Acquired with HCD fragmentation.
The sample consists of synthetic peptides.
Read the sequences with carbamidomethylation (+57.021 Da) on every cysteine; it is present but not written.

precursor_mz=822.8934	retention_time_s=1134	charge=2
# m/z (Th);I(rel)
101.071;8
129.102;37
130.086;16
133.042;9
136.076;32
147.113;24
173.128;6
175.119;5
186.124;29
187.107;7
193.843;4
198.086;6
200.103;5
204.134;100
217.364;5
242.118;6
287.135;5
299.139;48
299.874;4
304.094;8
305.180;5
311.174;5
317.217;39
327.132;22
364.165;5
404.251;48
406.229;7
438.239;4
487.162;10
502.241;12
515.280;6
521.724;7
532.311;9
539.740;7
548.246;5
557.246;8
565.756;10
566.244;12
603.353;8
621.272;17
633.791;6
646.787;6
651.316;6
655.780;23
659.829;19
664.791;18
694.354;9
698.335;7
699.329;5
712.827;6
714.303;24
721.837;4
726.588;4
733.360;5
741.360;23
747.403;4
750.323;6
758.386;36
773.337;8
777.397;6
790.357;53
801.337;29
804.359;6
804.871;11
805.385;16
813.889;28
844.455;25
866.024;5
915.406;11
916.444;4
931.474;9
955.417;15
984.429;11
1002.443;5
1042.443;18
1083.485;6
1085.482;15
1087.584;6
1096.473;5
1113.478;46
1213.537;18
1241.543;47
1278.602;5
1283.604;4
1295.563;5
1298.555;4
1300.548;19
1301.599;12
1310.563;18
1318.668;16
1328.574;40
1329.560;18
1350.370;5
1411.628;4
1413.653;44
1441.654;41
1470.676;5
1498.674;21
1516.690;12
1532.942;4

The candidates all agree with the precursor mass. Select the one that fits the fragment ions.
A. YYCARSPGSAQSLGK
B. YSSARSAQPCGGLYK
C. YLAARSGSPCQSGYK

A. b and y ions matched to peaks: 28 for A, 3 for B and 4 for C.

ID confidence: firm
Fragment assignments: {"y1": 147.113, "y2": 204.134, "y3": 317.217, "y4": 404.251, "y5": 532.311, "y6": 603.353, "y8": 747.403, "y9": 844.455, "y10": 931.474, "y11": 1087.584, "y13": 1318.668, "y13²⁺": 659.829, "y14²⁺": 741.360, "b2": 327.132, "b3": 487.162, "b5": 714.303, "b6": 801.337, "b8": 955.417, "b9": 1042.443, "b9²⁺": 521.724, "b10": 1113.478, "b10²⁺": 557.246, "b11": 1241.543, "b11²⁺": 621.272, "b12": 1328.574, "b12²⁺": 664.791, "b13": 1441.654, "b14": 1498.674, "y1-H2O": 129.102, "y1-NH3": 130.086, "y2-H2O": 186.124, "y2-NH3": 187.107, "y5-NH3": 515.280, "y13-NH3²⁺": 651.316, "b10-NH3": 1096.473, "b10-H2O²⁺": 548.246, "b12-H2O": 1310.563, "b12-H2O²⁺": 655.780, "b13-NH3²⁺": 712.827, "a2": 299.139, "a6": 773.337, "a10": 1085.482, "a11": 1213.537, "a13": 1413.653, "a14": 1470.676, "precursor-H2O²⁺": 813.889, "internal AQ": 200.103, "internal SAQ": 287.135, "immonium Q": 101.071, "immonium C(cam)": 133.042, "immonium Y": 136.076}